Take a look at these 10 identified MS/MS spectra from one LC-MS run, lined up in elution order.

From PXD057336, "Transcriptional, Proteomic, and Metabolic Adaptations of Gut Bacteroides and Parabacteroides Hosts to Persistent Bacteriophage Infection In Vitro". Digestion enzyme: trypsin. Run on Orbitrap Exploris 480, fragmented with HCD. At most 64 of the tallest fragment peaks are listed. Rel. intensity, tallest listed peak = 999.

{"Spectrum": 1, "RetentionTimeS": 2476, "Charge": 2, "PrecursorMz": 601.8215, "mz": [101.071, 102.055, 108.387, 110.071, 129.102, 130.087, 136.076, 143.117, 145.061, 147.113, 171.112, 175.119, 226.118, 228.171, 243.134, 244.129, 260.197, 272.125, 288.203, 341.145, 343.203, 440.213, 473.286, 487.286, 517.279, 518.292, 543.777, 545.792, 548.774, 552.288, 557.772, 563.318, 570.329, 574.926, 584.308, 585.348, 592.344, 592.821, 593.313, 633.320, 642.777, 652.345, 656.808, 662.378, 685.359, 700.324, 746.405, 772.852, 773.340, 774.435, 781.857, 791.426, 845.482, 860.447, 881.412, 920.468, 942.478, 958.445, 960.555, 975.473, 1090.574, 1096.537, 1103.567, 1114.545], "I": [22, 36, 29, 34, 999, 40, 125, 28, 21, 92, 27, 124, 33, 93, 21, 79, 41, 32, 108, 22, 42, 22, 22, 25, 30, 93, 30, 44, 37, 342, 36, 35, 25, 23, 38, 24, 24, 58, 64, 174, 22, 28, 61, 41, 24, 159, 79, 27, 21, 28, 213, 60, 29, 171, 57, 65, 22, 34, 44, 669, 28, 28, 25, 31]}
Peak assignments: 175.12 -> y1 +R, 288.20 -> y2 +L, 518.29 -> y4 +TE, 633.32 -> y5 +D, 746.41 -> y6 +I, 860.45 -> y7 +N, 975.47 -> y8 +D, 1103.57 -> y9 +K, 552.29 -> y9 2+, 228.17 -> b2 +VK, 570.33 -> b5 +DNI, 958.45 -> y8-NH3, 543.78 -> y9-NH3 2+, 440.21 -> b4-NH3, 592.82 -> p-H2O 2+, 593.31 -> p-NH3 2+, 243.13 -> internal-EL, 244.13 -> internal-KD, 102.06 -> imm E
Best candidate: VKDNIDTELR
Conf.: very high, 99%
Modifications: none | Explained intensity: 44% | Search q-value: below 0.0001 | Measured neutral mass: 1201.628 Da | Order not shown by the fragments: T7-E8
Probably mixed in: LGLEEVSSNKK (2+, m/z 602.33): 147.11 -> y1, 171.11 -> b2, 563.32 -> y5, 662.38 -> y6, 791.43 -> y7, 920.47 -> y8, 1090.57 -> y10

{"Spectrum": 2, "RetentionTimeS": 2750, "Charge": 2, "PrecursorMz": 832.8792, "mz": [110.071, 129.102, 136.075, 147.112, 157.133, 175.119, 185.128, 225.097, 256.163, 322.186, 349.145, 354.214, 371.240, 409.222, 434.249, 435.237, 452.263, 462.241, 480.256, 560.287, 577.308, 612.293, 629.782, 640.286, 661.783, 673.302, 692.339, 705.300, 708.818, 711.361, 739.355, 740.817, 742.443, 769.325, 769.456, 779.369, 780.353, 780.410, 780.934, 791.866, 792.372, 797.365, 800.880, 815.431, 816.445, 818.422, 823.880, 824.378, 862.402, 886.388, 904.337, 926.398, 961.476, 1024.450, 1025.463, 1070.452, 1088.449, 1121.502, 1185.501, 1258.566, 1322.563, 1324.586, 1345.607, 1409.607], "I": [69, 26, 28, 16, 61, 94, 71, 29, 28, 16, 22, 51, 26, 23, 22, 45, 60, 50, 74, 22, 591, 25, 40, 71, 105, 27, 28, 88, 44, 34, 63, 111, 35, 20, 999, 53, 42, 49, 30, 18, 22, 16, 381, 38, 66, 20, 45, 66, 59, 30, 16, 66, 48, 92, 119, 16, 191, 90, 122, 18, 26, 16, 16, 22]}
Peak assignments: 175.12 -> y1 +R, 322.19 -> y2 +F, 409.22 -> y3 +S, 577.31 -> y5 +PA, 692.34 -> y6 +D, 779.37 -> y7 +S, 926.40 -> y8 +M(ox), 1025.46 -> y9 +V, 1322.56 -> y11 +HC(cam), 661.78 -> y11 2+, 1409.61 -> y12 +S, 705.30 -> y12 2+, 740.82 -> y13 2+ +A, 797.37 -> y14 2+ +I, 185.13 -> b2 +AI, 256.16 -> b3 +A, 480.26 -> b5 +SH, 640.29 -> b6 +C(cam), 739.36 -> b7 +V, 886.39 -> b8 +M(ox), 1088.45 -> b10 +SD, 1185.50 -> b11 +P, 560.29 -> y5-NH3, 862.40 -> y8-CH4SO, 961.48 -> y9-CH4SO, 1121.50 -> y10-CH4SO, 1258.57 -> y11-CH4SO, 629.78 -> y11-CH4SO 2+, 673.30 -> y12-CH4SO 2+, 708.82 -> y13-CH4SO 2+, 462.24 -> b5-H2O, 1024.45 -> b10-CH4SO, 157.13 -> a2, 452.26 -> a5, 612.29 -> a6, 711.36 -> a7, 800.88 -> p-CH4SO 2+, 823.88 -> p-H2O 2+, 225.10 -> internal-SH, 110.07 -> imm H, 824.38 -> p-H2O 2+ isotope
Best candidate: AIASHC(cam)VM(ox)SDPASFR
Conf.: very high, 99%
Modifications: carbamidomethylation on C6 and oxidation on M8 | Explained intensity: 67% | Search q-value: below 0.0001 | Measured neutral mass: 1663.744 Da | Order not shown by the fragments: none

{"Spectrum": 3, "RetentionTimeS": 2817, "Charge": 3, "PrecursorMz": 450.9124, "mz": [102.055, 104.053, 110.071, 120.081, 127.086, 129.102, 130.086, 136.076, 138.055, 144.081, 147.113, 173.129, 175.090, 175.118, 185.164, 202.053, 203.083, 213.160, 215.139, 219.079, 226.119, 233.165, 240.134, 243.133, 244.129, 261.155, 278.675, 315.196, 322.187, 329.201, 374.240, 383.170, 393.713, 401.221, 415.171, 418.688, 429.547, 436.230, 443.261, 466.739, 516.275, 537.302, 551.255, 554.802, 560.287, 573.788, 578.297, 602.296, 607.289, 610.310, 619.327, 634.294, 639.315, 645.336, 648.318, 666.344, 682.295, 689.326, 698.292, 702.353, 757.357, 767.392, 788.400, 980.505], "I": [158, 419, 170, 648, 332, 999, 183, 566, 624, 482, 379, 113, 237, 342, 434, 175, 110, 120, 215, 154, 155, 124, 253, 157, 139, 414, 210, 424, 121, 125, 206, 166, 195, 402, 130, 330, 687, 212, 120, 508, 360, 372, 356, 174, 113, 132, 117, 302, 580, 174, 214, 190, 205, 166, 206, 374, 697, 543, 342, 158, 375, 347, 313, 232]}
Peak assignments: 147.11 -> y1 +K, 261.16 -> y2 +N, 374.24 -> y3 +L, 537.30 -> y4 +Y, 666.34 -> y5 +E, 767.39 -> y6 +T, 980.51 -> y8 +NV, 554.80 -> y9 2+ +K, 619.33 -> y10 2+ +E, 243.13 -> b2 +IE, 129.10 -> y1-H2O, 130.09 -> y1-NH3, 244.13 -> y2-NH3, 215.14 -> a2, 443.26 -> internal-KNVT, 102.06 -> imm E, 136.08 -> imm Y
Best candidate: IEKNVTEYLNK
Conf.: very high, 99%
Modifications: none | Explained intensity: 28% | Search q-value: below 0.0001 | Measured neutral mass: 1349.715 Da | Order not shown by the fragments: N4-V5

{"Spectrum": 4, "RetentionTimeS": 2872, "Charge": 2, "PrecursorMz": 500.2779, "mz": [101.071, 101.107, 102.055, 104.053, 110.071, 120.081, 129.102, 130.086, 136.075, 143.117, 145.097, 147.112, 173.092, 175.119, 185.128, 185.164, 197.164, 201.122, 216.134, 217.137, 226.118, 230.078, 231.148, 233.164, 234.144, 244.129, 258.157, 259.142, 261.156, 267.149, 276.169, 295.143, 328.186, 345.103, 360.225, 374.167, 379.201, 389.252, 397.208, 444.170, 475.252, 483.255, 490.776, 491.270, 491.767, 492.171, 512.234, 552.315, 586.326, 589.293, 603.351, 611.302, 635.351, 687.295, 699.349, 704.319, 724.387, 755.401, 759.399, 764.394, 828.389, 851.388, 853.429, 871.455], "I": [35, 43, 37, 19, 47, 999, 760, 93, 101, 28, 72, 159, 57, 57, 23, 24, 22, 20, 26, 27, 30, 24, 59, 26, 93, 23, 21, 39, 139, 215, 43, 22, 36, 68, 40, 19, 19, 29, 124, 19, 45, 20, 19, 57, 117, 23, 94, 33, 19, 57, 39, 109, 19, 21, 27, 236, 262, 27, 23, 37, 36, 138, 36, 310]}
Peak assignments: 147.11 -> y1 +K, 234.14 -> y2 +S, 397.21 -> y3 +Y, 512.23 -> y4 +D, 611.30 -> y5 +V, 724.39 -> y6 +L, 871.46 -> y7 +F, 276.17 -> b2 +KF, 389.25 -> b3 +L, 603.35 -> b5 +VD, 129.10 -> y1-H2O, 130.09 -> y1-NH3, 216.13 -> y2-H2O, 258.16 -> b2-H2O, 259.14 -> b2-NH3, 586.33 -> b5-NH3, 101.11 -> a1, 491.27 -> p-H2O 2+, 491.77 -> p-NH3 2+, 328.19 -> internal-LVD, 120.08 -> imm F, 136.08 -> imm Y
Best candidate: KFLVDYSK
Conf.: very high, 99%
Modifications: none | Explained intensity: 65% | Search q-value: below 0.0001 | Measured neutral mass: 998.541 Da | Order not shown by the fragments: none
Probably mixed in: FFDNDVNK (2+, m/z 499.73): 261.16 -> y2, 295.14 -> b2, 360.23 -> y3, 475.25 -> y4, 589.29 -> y5, 704.32 -> y6, 851.39 -> y7

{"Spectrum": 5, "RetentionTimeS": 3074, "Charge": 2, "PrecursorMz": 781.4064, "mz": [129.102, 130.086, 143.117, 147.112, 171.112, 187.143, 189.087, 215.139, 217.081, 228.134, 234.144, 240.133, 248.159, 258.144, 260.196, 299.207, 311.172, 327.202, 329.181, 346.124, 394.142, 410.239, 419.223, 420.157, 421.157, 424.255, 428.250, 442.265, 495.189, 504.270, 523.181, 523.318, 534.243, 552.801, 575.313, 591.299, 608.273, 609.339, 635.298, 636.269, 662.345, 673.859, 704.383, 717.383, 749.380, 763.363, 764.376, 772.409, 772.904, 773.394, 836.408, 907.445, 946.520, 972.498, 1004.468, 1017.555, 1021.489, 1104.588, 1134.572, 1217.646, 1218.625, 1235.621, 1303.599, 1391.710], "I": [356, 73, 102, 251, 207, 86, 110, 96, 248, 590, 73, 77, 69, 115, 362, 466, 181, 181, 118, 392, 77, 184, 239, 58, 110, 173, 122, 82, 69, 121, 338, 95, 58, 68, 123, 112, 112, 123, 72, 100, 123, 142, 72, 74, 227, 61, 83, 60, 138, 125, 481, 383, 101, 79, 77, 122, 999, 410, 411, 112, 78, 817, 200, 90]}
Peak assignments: 147.11 -> y1 +K, 234.14 -> y2 +S, 419.22 -> y5 +GGA, 575.31 -> y7 +GV, 662.35 -> y8 +S, 749.38 -> y9 +S, 836.41 -> y10 +S, 907.45 -> y11 +A, 1021.49 -> y12 +N, 1134.57 -> y13 +I, 1235.62 -> y14 +T, 1391.71 -> y16 +GV, 171.11 -> b2 +VA, 228.13 -> b3 +G, 327.20 -> b4 +V, 428.25 -> b5 +T, 129.10 -> y1-H2O, 130.09 -> y1-NH3, 1004.47 -> y12-NH3, 410.24 -> b5-H2O, 523.32 -> b6-H2O, 143.12 -> a2, 299.21 -> a4, 772.41 -> p-H2O 2+, 772.90 -> p-NH3 2+, 187.14 -> internal-TI-CO, 215.14 -> internal-TI, 240.13 -> internal-GVT-H2O, 258.14 -> internal-GVT, 311.17 -> internal-TIN-H2O, 329.18 -> internal-TIN
Best candidate: VAGVTINASSSGVGGASK
Conf.: high, 90%
Modifications: none | Explained intensity: 63% | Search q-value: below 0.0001 | Measured neutral mass: 1560.798 Da | Order not shown by the fragments: V1-A2, G12-V13, G14-A16

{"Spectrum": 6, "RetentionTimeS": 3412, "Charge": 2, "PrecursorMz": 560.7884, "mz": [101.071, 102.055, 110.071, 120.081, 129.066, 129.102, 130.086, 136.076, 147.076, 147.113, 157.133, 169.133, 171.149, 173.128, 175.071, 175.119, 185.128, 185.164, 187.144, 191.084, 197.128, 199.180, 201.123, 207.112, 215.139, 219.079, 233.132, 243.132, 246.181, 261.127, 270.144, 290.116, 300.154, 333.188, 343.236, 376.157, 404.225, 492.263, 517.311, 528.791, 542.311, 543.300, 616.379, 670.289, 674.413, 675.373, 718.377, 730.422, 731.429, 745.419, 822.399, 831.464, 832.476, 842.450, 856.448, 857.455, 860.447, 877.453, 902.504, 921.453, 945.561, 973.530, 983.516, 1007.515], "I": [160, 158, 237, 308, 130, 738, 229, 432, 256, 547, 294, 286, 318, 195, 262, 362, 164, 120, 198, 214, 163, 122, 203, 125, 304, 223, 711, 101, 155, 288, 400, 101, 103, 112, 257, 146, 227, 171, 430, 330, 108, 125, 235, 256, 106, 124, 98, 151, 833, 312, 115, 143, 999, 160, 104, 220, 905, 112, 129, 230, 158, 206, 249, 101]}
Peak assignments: 175.12 -> y1 +R, 333.19 -> y3 +AS, 404.23 -> y4 +A, 517.31 -> y5 +L, 616.38 -> y6 +V, 745.42 -> y7 +E, 860.45 -> y8 +D, 973.53 -> y9 +L, 261.13 -> b2 +M(ox)L, 376.16 -> b3 +D, 197.13 -> b2-CH4SO, 233.13 -> a2, 528.79 -> p-CH4SO 2+, 102.06 -> imm E
Best candidate: M(ox)LDEVLAASR
Conf.: very high, 99%
Modifications: oxidation on M1 | Explained intensity: 28% | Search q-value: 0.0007 | Measured neutral mass: 1119.562 Da | Order not shown by the fragments: A8-S9

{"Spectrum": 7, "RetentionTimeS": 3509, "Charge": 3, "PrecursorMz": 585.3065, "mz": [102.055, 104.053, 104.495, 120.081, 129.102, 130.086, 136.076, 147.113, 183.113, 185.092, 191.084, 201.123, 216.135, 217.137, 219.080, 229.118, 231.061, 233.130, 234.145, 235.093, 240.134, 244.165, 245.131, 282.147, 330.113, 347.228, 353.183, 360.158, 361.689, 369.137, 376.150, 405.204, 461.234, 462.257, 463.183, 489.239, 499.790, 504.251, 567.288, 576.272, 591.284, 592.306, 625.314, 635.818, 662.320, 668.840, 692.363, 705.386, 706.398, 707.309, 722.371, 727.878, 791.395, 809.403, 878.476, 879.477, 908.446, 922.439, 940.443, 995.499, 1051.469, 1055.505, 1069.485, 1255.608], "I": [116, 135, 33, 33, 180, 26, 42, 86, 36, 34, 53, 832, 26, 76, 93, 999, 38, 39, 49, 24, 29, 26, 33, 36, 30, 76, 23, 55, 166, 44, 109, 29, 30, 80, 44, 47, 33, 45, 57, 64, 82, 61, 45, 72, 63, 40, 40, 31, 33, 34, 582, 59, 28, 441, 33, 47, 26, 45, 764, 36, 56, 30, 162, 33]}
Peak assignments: 147.11 -> y1 +K, 1055.51 -> y8, 592.31 -> y9 2+ +K, 635.82 -> y10 2+ +S, 692.36 -> y11 2+ +L, 727.88 -> y12 2+ +A, 129.10 -> y1-H2O, 130.09 -> y1-NH3, 908.45 -> y7-H2O, 282.15 -> b3-H2O, 353.18 -> b4-H2O, 102.06 -> a1, 104.05 -> imm M, 136.08 -> imm Y
Best candidate: EGLALSKEEMDYLKK
Conf.: high, 90%
Modifications: none | Explained intensity: 14% | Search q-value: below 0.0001 | Measured neutral mass: 1752.898 Da | Order not shown by the fragments: E1-L3, E8-K14
Probably mixed in: VEMSPYDLSK (2+, m/z 584.78): 229.12 -> b2, 234.15 -> y2, 347.23 -> y3, 360.16 -> b3, 462.26 -> y4, 625.31 -> y5, 707.31 -> b6, 722.37 -> y6, 809.40 -> y7, 940.44 -> y8, 1069.49 -> y9

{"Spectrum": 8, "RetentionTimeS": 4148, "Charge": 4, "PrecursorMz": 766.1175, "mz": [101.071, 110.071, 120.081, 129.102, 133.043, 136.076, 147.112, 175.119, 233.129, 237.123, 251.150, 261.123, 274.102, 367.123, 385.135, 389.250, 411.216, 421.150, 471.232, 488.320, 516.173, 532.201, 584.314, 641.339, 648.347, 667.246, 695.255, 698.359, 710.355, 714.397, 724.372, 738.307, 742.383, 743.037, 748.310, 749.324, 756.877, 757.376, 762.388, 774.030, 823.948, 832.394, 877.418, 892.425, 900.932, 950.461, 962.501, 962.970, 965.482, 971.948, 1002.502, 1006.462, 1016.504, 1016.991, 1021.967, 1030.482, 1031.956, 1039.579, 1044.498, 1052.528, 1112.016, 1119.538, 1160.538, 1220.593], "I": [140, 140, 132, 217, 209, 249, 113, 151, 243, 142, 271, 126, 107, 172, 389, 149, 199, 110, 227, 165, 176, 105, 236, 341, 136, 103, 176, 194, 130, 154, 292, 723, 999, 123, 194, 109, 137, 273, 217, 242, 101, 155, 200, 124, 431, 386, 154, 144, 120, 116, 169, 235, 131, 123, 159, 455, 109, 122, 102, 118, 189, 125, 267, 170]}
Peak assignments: 175.12 -> y1 +R, 389.25 -> y3 +TL, 488.32 -> y4 +V, 648.35 -> y5 +C(cam), 762.39 -> y6 +N, 877.42 -> y7 +D, 1006.46 -> y8 +E, 1119.54 -> y9 +L, 1220.59 -> y10 +T, 900.93 -> y15 2+, 950.46 -> y16 2+ +V, 1030.48 -> y17 2+ +C(cam), 1112.02 -> y18 2+ +Y, 1160.54 -> y19 2+ +P, 774.03 -> y19 3+, 471.23 -> b4, 584.31 -> b5 +I, 641.34 -> b6 +G, 742.38 -> b7 +T, 1002.50 -> b9 +PY, 971.95 -> b17 2+, 892.43 -> y15-NH3 2+, 1021.97 -> y17-NH3 2+, 724.37 -> b7-H2O, 411.22 -> b8-H2O 2+, 233.13 -> internal-PY-CO, 261.12 -> internal-PY, 421.15 -> internal-PYC(cam), 101.07 -> imm Q, 110.07 -> imm H, 133.04 -> imm C(cam), 136.08 -> imm Y
Best candidate: RQDAIGTPYC(cam)VTVDHQTLEDNC(cam)VTLR
Conf.: very high, 99%
Modifications: carbamidomethylation on C10 and carbamidomethylation on C22 | Explained intensity: 58% | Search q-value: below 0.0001 | Measured neutral mass: 3060.441 Da | Order not shown by the fragments: R1-A4, T12-Q16, T24-L25

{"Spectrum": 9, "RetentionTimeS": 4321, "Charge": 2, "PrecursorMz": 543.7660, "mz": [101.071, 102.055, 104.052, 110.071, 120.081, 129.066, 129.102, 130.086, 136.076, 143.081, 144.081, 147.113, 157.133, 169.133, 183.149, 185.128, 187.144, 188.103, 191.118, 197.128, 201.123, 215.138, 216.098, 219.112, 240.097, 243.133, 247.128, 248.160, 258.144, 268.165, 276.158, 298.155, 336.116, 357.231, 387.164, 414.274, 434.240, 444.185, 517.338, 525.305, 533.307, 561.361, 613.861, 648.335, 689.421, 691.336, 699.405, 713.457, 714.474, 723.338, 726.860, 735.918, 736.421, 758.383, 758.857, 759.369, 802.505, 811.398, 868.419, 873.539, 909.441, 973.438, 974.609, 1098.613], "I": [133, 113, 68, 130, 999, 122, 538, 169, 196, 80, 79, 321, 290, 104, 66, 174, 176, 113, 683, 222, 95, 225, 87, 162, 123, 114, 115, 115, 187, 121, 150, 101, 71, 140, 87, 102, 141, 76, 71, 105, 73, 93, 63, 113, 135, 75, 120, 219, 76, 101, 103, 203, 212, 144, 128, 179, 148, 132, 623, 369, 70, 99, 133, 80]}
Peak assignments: 147.11 -> y1 +K, 248.16 -> y2 +T, 434.24 -> y3 +W, 533.31 -> y4 +V, 648.34 -> y5 +D, 811.40 -> y6 +Y, 868.42 -> y7 +G, 219.11 -> b2 +AF, 129.10 -> y1-H2O, 130.09 -> y1-NH3, 191.12 -> a2, 336.12 -> internal-GYD, 120.08 -> imm F, 136.08 -> imm Y
Best candidate: AFGYDVWTK
Conf.: very high, 99%
Modifications: none | Explained intensity: 40% | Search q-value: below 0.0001 | Measured neutral mass: 1085.517 Da | Order not shown by the fragments: A1-F2
Probably mixed in: LTALQSLITK (2+, m/z 544.34): 215.14 -> b2, 561.36 -> y5, 689.42 -> y6, 802.51 -> y7, 873.54 -> y8

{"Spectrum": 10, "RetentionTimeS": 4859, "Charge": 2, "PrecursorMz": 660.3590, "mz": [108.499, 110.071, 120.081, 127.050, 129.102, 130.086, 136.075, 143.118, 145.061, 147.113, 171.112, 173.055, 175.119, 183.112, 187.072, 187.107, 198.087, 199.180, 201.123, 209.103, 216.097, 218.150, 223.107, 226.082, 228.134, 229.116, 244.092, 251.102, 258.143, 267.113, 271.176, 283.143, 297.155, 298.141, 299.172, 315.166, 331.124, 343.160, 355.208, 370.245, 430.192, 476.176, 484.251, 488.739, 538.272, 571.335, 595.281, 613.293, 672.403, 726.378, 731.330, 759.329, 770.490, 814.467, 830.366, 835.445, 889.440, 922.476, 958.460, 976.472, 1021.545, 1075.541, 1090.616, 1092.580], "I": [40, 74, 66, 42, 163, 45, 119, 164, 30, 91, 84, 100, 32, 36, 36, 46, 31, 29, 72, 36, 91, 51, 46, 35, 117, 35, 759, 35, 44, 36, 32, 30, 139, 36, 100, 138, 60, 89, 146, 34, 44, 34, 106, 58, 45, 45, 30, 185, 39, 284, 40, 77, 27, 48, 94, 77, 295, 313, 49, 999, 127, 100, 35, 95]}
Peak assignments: 175.12 -> y1 +R, 571.34 -> y4 +PWL, 835.45 -> y6 +YT, 922.48 -> y7 +S, 1021.55 -> y8 +V, 1092.58 -> y9 +A, 228.13 -> b3 +AGV, 299.17 -> b4 +A, 271.18 -> y2-NH3, 136.08 -> imm Y
Best candidate: AGVAVSYTPWLR
Conf.: very high, 99%
Modifications: none | Explained intensity: 16% | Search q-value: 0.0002 | Measured neutral mass: 1318.703 Da | Order not shown by the fragments: A1-V3, Y7-T8, P9-L11